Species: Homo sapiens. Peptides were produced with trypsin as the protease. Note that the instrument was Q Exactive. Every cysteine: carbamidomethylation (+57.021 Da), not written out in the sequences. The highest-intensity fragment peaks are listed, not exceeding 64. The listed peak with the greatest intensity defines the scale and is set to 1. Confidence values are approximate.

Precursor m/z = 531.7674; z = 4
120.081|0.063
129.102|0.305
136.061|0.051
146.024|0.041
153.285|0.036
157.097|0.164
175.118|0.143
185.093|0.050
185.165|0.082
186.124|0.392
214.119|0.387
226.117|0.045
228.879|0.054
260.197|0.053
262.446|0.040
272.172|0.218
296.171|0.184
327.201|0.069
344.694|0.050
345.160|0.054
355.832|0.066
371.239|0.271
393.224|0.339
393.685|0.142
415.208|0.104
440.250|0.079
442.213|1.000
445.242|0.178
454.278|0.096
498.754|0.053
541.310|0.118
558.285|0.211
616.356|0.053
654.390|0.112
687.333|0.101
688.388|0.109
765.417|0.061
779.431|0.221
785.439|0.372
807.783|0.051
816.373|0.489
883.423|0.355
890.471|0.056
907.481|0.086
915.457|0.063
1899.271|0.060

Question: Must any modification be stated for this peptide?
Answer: Yes. Mods: phosphorylation on T15.

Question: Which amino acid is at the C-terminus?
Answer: Arginine, i.e. R.

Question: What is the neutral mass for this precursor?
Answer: Applying (m/z − 1.00728) × 4 yields 2123.040 Da.

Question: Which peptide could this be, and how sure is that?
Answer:
1. KSNLDEEVNVIPPHT(ph)PVR (very high)

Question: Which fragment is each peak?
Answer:
- 175.118: y1+
- 186.124: y3++
- 214.119: internal VN
- 296.171: y5-H3PO4++
- 327.201: internal NVI
- 344.694: y6-H3PO4++
- 345.160: y5++
- 371.239: y3+
- 393.224: y7-H3PO4++
- 393.685: y6++
- 442.213: y7++
- 454.278: y4-H3PO4+
- 498.754: y8++
- 558.285: b5+
- 687.333: b6+
- 688.388: y6-H3PO4+
- 785.439: y7-H3PO4+
- 816.373: b7+
- 883.423: y7+
- 915.457: b8+